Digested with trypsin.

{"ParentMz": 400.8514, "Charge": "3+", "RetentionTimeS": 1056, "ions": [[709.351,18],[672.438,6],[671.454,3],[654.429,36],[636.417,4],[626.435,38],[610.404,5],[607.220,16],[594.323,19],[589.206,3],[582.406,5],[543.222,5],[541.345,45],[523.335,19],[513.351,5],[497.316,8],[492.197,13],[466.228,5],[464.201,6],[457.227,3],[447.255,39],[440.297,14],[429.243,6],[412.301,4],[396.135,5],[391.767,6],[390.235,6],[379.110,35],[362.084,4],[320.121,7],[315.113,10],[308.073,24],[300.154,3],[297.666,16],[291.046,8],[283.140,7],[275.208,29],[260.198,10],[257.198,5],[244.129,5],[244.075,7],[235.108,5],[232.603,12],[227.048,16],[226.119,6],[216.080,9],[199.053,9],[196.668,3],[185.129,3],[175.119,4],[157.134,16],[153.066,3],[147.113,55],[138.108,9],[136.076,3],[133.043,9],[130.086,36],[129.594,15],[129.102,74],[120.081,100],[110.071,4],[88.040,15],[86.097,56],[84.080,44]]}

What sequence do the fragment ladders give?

Precursor (3+) at m/z 400.8514: neutral mass 1199.532 Da.

The y-ion series, read from the C-terminus, with a start of 19.018 (water plus a proton):
y1 147.113: +128.095 = K
y2 275.208: +128.095 = K
y3 390.235: +115.027 = D
y4 447.255: +57.020 = G
y5 594.323: +147.068 = F
y6 709.351: +115.028 = D
Subtract the last y ion from the whole peptide (MH+): 491.19 = a gap (residues unknown)

Reading from the N-terminal end, the b series starts at a proton (1.007):
b2 308.073: +307.066 = a gap that fits C(+57.02) + M(+15.99) (order open)
b3 379.110: +71.037 = A
b4 492.197: +113.087 = L/I
b5 607.220: +115.023 = D

Result: {307.066}ALDFGDKK, incomplete where a mass is shown. Any L could be I.

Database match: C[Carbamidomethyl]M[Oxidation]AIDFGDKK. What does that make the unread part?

C[Carbamidomethyl]M[Oxidation] accounts for the 307.066 gap (calc. 307.066).
Whole peptide: calculated 1199.531 Da, measured 1199.532.

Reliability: 99%
Peak identities: 84.080 [Imm-K-NH3], 86.097 [Imm-L/I], 88.040 [Imm-D], 120.081 [Imm-F], 129.102 [y1-H2O], 129.594 [y2-NH3++], 130.086 [y1-NH3], 133.043 [a1], 138.108 [y2++], 147.113 [y1], 157.134 [internal AI-CO], 185.129 [internal AI], 244.075 [b2-CH4SO], 244.129 [internal DK], 257.198 [y2-H2O], 275.208 [y2], 297.666 [y5++], 300.154 [internal AID], 308.073 [b2], 315.113 [b3-CH4SO], 320.121 [internal DFG], 379.110 [b3], 390.235 [y3], 429.243 [y4-H2O], 447.255 [y4], 464.201 [a4], 492.197 [b4], 543.222 [b5-CH4SO], 589.206 [b5-H2O], 594.323 [y5], 607.220 [b5], 709.351 [y6]